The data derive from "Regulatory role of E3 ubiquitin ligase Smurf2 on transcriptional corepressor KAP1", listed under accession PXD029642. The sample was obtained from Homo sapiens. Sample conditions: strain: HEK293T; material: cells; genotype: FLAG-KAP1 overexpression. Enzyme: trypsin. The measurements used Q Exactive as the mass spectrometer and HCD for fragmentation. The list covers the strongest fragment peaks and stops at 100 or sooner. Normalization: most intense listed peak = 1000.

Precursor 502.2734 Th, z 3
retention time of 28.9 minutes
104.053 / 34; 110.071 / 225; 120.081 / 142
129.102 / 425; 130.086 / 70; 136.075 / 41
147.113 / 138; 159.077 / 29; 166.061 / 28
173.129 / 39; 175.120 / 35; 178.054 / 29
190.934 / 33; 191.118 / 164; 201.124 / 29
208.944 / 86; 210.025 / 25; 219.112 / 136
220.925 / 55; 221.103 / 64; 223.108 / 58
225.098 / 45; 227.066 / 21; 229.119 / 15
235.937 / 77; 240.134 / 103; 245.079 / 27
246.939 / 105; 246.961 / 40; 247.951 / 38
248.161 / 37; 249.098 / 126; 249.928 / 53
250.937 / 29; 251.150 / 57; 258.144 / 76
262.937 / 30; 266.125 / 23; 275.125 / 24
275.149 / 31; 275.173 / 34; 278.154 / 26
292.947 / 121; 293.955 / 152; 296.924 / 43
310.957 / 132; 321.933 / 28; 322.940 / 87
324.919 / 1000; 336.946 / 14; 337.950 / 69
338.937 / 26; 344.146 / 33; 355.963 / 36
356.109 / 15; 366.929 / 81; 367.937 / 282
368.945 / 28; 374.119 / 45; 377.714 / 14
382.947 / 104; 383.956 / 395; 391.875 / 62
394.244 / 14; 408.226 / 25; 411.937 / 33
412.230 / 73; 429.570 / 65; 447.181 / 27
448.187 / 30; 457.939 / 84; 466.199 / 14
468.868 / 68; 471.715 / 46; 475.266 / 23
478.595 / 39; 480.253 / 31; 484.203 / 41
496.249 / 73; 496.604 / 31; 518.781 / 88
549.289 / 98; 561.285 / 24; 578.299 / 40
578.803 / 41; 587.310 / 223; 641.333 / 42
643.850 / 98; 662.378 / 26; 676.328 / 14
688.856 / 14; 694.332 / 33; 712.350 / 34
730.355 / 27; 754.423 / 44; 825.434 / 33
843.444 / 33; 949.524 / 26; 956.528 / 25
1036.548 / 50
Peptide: AFIHSSSLIHHQK
Assignment confidence: 99%
Monoisotopic mass: 1503.7946 Da
Residues the ladder does not order: none
Fragment annotation: 147.11 (y1+), 275.17 (y2+), 412.23 (y3+), 549.29 (y4+), 275.15 (y4++), 662.38 (y5+), 949.52 (y8+), 475.27 (y8++), 1036.55 (y9+), 518.78 (y9++), 587.31 (y10++), 391.88 (y10+++), 643.85 (y11++), 429.57 (y11+++), 478.60 (y12+++), 219.11 (b2+), 730.36 (b7+), 843.44 (b8+), 956.53 (b9+), 129.10 (y1-H2O+), 130.09 (y1-NH3+), 258.14 (y2-NH3+), 578.30 (y10-H2O++), 578.80 (y10-NH3++), 712.35 (b7-H2O+), 825.43 (b8-H2O+), 191.12 (a2+), 496.60 (p-NH3+++), 110.07 (immonium H), 120.08 (immonium F)